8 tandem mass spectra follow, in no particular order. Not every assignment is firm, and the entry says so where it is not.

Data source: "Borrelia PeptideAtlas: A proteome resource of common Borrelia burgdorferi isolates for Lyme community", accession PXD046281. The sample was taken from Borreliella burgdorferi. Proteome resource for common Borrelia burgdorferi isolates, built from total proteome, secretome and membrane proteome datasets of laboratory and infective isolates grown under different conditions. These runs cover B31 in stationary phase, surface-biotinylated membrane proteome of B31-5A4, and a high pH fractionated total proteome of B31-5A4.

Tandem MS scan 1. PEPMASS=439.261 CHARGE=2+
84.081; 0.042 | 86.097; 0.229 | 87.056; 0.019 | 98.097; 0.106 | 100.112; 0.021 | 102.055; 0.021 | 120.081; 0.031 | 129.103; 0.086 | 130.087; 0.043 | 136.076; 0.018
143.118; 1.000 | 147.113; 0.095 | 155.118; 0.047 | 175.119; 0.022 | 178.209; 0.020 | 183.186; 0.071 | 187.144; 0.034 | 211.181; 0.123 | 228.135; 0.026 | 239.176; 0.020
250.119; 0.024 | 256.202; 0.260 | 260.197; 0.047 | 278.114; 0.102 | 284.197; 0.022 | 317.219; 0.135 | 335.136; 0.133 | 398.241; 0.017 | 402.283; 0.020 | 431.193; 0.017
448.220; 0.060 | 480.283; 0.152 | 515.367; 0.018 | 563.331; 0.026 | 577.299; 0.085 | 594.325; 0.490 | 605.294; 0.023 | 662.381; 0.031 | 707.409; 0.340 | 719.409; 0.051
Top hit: [Acetyl]-KINYIGK (prob. 35%) or [Acetyl]-KNIYIGK (prob. 35%)
The peaks leave doubt about the order of one residue pair.
Interpreted peaks, taking the likeliest candidate:
143.118 → a1
594.325 → y5
707.409 → y6
256.202 → a2
86.097 → L/I immonium
480.283 → y4
317.219 → y3
278.114 → int NY
147.113 → y1
129.103 → y1-H2O
577.299 → y5-NH3
448.220 → int NYIG
130.087 → y1-NH3
84.081 → K-NH3 immonium
228.135 → int IN
250.119 → int NY-CO
284.197 → b2
87.056 → N immonium
136.076 → Y immonium
398.241 → b3

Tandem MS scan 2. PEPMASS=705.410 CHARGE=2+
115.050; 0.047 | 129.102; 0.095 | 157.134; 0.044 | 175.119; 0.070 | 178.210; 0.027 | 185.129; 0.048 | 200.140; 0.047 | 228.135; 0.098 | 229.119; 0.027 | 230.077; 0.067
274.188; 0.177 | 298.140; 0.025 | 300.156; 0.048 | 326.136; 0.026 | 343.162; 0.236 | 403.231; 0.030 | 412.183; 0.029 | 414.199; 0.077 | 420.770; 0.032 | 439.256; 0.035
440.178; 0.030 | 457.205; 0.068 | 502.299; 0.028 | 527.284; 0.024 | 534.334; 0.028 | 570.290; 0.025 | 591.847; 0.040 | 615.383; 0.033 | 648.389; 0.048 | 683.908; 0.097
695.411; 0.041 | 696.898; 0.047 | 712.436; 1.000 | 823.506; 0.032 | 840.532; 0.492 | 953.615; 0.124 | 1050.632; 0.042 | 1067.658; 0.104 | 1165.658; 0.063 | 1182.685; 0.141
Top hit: [Acetyl]-ALDNIKPLVEVR as its M+1 isotope (prob. 99%)
Residues the ladder does not order: none
Interpreted peaks:
712.436 → y6
840.532 → y7
343.162 → int LDN
274.188 → y2
1182.685 → y10
953.615 → y8
1067.658 → y9
228.135 → int NI
175.119 → y1
230.077 → int DN
1165.658 → y10-NH3
648.389 → y11 2+
200.140 → int NI-CO
1050.632 → y9-NH3
695.411 → y6-NH3
591.847 → y10 2+
439.256 → int PLVE
615.383 → y5
420.770 → y7 2+
823.506 → y7-NH3
403.231 → y3
534.334 → y9 2+
502.299 → y4
229.119 → int LD

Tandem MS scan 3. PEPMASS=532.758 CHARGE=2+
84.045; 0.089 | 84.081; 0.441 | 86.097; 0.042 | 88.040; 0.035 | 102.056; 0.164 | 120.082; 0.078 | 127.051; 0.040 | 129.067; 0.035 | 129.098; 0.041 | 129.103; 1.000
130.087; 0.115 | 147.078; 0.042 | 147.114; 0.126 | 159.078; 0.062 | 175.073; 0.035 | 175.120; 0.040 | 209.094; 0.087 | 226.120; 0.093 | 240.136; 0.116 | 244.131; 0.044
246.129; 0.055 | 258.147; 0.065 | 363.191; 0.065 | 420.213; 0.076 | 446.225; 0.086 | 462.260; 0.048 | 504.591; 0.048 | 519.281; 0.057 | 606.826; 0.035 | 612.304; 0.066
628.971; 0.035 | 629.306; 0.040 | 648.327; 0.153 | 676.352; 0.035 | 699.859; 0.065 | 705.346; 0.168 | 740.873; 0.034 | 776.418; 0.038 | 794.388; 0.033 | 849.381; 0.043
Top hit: not identified

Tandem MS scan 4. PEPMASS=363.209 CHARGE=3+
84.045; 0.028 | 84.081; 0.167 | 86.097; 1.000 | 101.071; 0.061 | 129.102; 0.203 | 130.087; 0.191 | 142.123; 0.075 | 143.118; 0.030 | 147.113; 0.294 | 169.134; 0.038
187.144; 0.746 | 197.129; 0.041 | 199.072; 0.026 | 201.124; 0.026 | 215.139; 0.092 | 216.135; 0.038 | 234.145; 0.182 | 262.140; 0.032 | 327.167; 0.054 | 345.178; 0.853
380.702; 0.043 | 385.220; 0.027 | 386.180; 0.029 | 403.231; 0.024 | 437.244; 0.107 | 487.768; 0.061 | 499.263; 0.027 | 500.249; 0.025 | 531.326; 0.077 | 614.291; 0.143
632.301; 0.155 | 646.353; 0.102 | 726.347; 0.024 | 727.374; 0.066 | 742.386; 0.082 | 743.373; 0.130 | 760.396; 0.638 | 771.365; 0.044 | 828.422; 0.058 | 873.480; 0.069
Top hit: LSNKNN[Deamidated]RLK (prob. 80%) or LSN[Deamidated]KNNRLK (prob. 5%)
Positional isomers that this scan does not fully resolve.
Interpreted peaks, taking the likeliest candidate:
86.097 → L/I immonium
147.113 → y1
129.102 → y1-H2O
130.087 → y1-NH3
84.081 → K-NH3 immonium
531.326 → y4
487.768 → y8 2+
386.180 → int NN[Deamidated]R
499.263 → int NN[Deamidated]RL
385.220 → int N[Deamidated]RL
201.124 → b2

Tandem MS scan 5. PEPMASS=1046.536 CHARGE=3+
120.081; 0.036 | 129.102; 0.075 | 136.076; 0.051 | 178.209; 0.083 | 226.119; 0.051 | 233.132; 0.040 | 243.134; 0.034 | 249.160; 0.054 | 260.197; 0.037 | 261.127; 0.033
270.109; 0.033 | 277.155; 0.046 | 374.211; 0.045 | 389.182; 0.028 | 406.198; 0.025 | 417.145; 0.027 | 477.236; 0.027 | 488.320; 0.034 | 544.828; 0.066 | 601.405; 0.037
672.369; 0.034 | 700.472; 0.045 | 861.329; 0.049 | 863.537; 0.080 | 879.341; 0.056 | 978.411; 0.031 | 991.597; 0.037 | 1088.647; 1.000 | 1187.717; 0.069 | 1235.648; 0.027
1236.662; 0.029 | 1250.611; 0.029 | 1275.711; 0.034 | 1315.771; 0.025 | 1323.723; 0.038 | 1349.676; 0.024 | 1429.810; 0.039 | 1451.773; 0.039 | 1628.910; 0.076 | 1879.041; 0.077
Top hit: unidentified

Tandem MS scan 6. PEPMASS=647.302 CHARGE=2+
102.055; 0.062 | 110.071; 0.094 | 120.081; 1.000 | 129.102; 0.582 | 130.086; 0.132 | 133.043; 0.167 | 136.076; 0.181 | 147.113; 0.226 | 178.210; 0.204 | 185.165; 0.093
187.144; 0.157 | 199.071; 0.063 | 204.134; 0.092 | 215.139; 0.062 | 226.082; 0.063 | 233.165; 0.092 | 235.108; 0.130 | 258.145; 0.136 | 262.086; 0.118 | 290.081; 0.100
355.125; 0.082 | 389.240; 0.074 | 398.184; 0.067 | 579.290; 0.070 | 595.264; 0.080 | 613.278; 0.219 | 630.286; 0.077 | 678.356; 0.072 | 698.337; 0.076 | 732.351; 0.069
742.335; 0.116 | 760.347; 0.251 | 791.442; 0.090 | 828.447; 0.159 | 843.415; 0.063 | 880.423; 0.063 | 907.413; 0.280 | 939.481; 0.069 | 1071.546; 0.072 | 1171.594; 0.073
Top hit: not identified

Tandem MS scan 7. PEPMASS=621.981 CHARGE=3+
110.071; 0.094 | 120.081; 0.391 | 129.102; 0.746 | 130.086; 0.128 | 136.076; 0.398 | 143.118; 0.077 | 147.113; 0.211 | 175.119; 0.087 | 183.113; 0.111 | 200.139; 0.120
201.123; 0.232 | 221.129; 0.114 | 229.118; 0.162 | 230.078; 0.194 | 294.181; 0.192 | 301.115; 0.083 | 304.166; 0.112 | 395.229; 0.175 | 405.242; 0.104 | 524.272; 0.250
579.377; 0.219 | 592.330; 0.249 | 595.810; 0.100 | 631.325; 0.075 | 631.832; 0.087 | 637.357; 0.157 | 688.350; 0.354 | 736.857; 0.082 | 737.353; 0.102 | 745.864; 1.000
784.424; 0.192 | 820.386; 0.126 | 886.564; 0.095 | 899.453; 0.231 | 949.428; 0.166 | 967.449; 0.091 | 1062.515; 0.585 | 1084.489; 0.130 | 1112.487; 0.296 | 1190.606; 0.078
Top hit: [Acetyl]-SKIDN[Deamidated]AKYDFLETFK as its M+2 isotope (prob. 65%) or [Acetyl]-SKIDNAKYDFLETFK as its M+3 isotope (prob. 25%)
A deamidated peptide is hard to tell from a heavier isotope of the unmodified one.
Interpreted peaks, taking the likeliest candidate:
129.102 → y1-H2O
1062.515 → y8
136.076 → Y immonium
120.081 → F immonium
524.272 → y4
899.453 → y7
147.113 → y1
784.424 → y6
294.181 → y2
395.229 → y3
637.357 → y5
130.086 → y1-NH3
737.353 → y12-H2O 2+
595.810 → y9 2+
631.832 → y10 2+ isotope
1190.606 → y9
631.325 → y10 2+

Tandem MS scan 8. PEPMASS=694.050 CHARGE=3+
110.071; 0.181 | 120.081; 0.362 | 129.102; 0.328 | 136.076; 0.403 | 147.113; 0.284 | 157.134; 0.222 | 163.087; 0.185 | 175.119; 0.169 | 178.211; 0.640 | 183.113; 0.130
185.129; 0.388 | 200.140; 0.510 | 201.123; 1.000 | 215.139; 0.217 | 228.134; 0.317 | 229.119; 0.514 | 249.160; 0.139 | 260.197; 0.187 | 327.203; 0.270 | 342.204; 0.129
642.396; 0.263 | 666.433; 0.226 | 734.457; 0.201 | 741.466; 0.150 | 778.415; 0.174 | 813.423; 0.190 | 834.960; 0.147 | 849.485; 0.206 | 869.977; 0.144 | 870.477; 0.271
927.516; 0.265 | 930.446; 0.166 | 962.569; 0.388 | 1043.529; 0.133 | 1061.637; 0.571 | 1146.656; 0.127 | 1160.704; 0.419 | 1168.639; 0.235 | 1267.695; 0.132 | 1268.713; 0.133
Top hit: not identified